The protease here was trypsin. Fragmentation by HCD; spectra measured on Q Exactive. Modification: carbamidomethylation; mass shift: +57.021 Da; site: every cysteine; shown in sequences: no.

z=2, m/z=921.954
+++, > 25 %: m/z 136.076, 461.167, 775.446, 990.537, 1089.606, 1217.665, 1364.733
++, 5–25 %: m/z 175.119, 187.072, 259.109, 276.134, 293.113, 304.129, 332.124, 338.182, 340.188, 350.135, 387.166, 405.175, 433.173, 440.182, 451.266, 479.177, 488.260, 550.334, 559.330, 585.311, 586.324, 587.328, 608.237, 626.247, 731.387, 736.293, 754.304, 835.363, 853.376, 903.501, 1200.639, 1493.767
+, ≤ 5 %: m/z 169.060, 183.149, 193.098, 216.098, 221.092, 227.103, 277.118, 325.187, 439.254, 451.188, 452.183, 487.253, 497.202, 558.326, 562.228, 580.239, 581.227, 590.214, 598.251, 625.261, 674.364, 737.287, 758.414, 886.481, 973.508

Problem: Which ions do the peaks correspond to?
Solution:
- immonium Y, 136.076
- b2-H2O, 169.060
- y1, 175.119
- b2, 187.072
- int GY-CO, 193.098
- int SQ, 216.098
- int GY, 221.092
- int EF-H2O, 259.109
- int FQ, 276.134
- int EF, 277.118
- int YE, 293.113
- int PQV, 325.187
- b3-H2O, 332.124
- y2, 338.182
- b3, 350.135
- int EFQ-H2O, 387.166
- int EFQ, 405.175
- int YEF, 440.182
- y3, 451.266
- b4-H2O, 461.167
- b4, 479.177
- int GYEF, 497.202
- y4, 550.334
- a5, 598.251
- b5-H2O, 608.237
- b5, 626.247
- b6-H2O, 736.293
- b6, 754.304
- y6-NH3, 758.414
- y6, 775.446
- b7-H2O, 835.363
- b7, 853.376
- y7-NH3, 886.481
- y7, 903.501
- y8-NH3, 973.508
- y8, 990.537
- y9, 1089.606
- y10-NH3, 1200.639
- y10, 1217.665
- y11, 1364.733
- y12, 1493.767

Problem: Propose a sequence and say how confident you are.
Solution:
#1 EGYEFQVSQPQVIYR - very strong

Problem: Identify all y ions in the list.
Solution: y1, y2, y3, y4, y6, y7, y8, y9, y10, y11 and y12.